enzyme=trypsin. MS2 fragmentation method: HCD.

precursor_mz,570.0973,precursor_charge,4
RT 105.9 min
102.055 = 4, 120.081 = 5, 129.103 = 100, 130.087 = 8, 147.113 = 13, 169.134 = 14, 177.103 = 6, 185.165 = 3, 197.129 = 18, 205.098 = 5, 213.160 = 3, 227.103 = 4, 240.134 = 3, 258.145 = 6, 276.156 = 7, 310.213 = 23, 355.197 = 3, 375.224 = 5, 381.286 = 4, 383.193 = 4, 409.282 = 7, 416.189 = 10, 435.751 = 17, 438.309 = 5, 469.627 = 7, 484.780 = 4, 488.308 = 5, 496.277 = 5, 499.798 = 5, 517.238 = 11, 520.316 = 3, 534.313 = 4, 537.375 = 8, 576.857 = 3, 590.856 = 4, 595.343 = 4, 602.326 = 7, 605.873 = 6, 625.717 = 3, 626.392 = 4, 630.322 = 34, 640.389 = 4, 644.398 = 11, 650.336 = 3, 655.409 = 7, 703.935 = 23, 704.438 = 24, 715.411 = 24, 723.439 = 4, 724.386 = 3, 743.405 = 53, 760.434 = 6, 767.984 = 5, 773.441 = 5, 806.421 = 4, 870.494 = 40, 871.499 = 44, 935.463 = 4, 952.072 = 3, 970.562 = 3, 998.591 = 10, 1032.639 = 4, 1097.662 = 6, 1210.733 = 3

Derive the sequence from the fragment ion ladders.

The neutral mass calculated from the precursor m/z 570.0973 and charge 4+ is 2276.360 Da.

The y series is read from the C-terminus and starts from water plus a proton (19.018):
y1 147.113: +128.095 = K
y2 276.156: +129.043 = E
y3 375.224: +99.068 = V
y4 488.308: +113.084 = L/I
y? 644.398: +156.090 = a gap that could be R, or G + V
y? 773.441: +129.043 = E
y? 870.494: +97.053 = P
y? 998.591: +128.097 = K
y? 1097.662: +99.071 = V
y? 1210.733: +113.071 = L/I
Difference between MH+ and the last y ion: 1066.63 = an unassigned stretch

Start at 1.007 (a proton) and follow the b series from the N-terminus:
b? 416.189: +415.182 = an unassigned stretch
b? 517.238: +101.049 = T
b? 630.322: +113.084 = L/I
b? 743.405: +113.083 = L/I
b? 871.499: +128.094 = K

From b 871.499, y 1210.733 and the neutral mass: 196.14 = an unassigned stretch

Combined: <gap 415.182>TLLK<gap 196.14>LVKPE<gap 156.090>LVEK. These steps give only the mass of each gap. L stands for leucine or isoleucine, which have the same mass.

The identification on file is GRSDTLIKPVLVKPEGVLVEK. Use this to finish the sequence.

Gap 415.182 -> GRSD (415.182)
Gap 196.14 -> PV (196.121)
Gap 156.090 -> GV (156.090)
The peptide's calculated mass is 2276.347 Da.

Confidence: firm, 99%
Fragment assignments:
y1	147.113
y2	276.156
y3	375.224
y4	488.308
y6	644.398
y7	773.441
y8	870.494
y8^2	435.751
y9	998.591
y9^2	499.798
y10	1097.662
y11	1210.733
y11^2	605.873
y12^2	655.409
y13^2	703.935
y13^3	469.627
y14^2	767.984
b4	416.189
b5	517.238
b6	630.322
b7	743.405
b8	871.499
b9^2	484.780
b10^2	534.313
b11^2	590.856
b12^2	640.389
b13^2	704.438
b18^2	952.072
y1-H2O	129.103
y1-NH3	130.087
y2-H2O	258.145
y6-H2O	626.392
a6	602.326
a7	715.411
internal PV-CO	169.134
internal VL-CO	185.165
internal PV	197.129
internal VL	213.160
internal PE	227.103
internal PVL	310.213
internal KPE	355.197
internal PEGV	383.193
internal PVLV	409.282
internal IKPV	438.309
internal PEGVL	496.277
internal PVLVK	537.375
internal PEGVLV	595.343
Imm-E	102.055